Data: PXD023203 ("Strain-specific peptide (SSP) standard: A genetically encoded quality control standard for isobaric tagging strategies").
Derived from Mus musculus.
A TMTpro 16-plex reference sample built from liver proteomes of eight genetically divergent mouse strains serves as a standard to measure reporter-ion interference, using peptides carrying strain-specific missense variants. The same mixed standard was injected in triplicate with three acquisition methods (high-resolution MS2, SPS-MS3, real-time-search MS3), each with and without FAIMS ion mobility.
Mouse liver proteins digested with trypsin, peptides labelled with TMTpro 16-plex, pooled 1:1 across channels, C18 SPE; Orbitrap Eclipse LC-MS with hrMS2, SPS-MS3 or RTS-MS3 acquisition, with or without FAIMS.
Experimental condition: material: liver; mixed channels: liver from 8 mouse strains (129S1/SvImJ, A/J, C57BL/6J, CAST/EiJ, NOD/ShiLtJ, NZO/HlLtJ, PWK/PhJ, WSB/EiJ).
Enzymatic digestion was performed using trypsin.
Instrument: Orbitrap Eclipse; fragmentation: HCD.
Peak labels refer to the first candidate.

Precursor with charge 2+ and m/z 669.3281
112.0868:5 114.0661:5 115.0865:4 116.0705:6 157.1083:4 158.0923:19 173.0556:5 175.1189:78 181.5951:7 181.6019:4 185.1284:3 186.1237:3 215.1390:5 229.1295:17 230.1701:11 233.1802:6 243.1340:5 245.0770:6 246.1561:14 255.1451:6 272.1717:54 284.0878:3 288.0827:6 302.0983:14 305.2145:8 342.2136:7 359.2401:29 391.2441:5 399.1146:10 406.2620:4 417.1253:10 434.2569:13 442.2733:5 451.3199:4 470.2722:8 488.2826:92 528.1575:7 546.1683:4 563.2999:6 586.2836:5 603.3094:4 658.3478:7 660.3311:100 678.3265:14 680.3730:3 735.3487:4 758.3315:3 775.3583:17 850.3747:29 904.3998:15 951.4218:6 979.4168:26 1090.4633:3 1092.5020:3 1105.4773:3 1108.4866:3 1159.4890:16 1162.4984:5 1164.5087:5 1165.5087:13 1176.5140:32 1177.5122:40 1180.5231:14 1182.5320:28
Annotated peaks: y1 at 175.1189; y2 at 246.1561; y3 at 359.2401; y4 at 488.2826; y5 at 603.3094; y6 at 660.3311; y7 at 775.3583; y8 at 904.3998; b1 at 434.2569; b2 at 563.2999; b3 at 678.3265; b4 at 735.3487; b5 at 850.3747; b6 at 979.4168; b7 at 1092.5020; y1-H2O at 157.1083; y1-NH3 at 158.0923; y2-NH3 at 229.1295; y3-NH3 at 342.2136; y4-H2O at 470.2722; y5-NH3 at 586.2836; y7-NH3 at 758.3315; a1 at 406.2620; a6 at 951.4218; int. DG at 173.0556; int. LA at 185.1284; int. EL-CO at 215.1390; int. EL at 243.1340; int. ED at 245.0770; int. EDG-H2O at 284.0878; int. DGD at 288.0827; int. EDG at 302.0983; int. EDGD at 417.1253; imm R-NH3 at 112.0868; tag ion at 305.2145
Likeliest peptide: (tmtpro)-EEDGDELAR
Estimated confidence: confident, 99%
Competing matches: none
Calculated mass: 1336.6431 Da | Matched intensity: 65% | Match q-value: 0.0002 | Protein's organism: Mus musculus | Observed mass: 1336.642 Da